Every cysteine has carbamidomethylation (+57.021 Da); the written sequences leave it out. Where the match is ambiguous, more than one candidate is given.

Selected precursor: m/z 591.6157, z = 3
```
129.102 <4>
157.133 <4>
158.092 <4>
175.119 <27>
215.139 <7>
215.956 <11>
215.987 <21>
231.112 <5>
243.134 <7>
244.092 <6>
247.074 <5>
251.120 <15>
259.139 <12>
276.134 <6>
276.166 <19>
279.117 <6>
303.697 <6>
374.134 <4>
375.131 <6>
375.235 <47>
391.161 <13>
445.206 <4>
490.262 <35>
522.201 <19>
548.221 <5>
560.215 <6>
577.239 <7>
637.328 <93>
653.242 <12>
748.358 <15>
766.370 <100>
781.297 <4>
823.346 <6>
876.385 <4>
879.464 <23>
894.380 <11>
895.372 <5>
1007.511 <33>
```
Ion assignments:
175.119,y1
276.166,y2
375.235,y3
490.262,y4
637.328,y5
766.370,y6
879.464,y7
1007.511,y9
279.117,b2
522.201,b4
653.242,b5
823.346,b7
894.380,b8
158.092,y1-NH3
259.139,y2-NH3
748.358,y6-H2O
251.120,a2
215.139,internal IE-CO
243.134,internal IE
244.092,internal QD
247.074,internal DM
276.134,internal FQ
375.131,internal QDM
391.161,internal FQD
Rank 1: MFQDMIGAIEFDVTR, probability 99%
PTMs: none | Elemental formula: C78H121N19O24S2 | Calculated mass: 1771.8273 Da | Precursor mass error: -1.2 ppm | Matched intensity: 85%

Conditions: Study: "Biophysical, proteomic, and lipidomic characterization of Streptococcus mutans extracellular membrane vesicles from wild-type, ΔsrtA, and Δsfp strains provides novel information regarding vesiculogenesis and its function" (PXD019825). In terms of species, the sample is from Streptococcus mutans serotype C. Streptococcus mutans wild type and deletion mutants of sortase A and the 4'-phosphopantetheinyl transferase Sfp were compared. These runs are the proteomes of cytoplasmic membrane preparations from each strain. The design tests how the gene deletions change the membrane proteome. Conditions of this sample: material: cytoplasmic membrane; medium: Terleckyj defined medium; genotype: sfp deletion. Peptides were generated by digestion with trypsin. The experiment used Q Exactive HF as its mass spectrometer.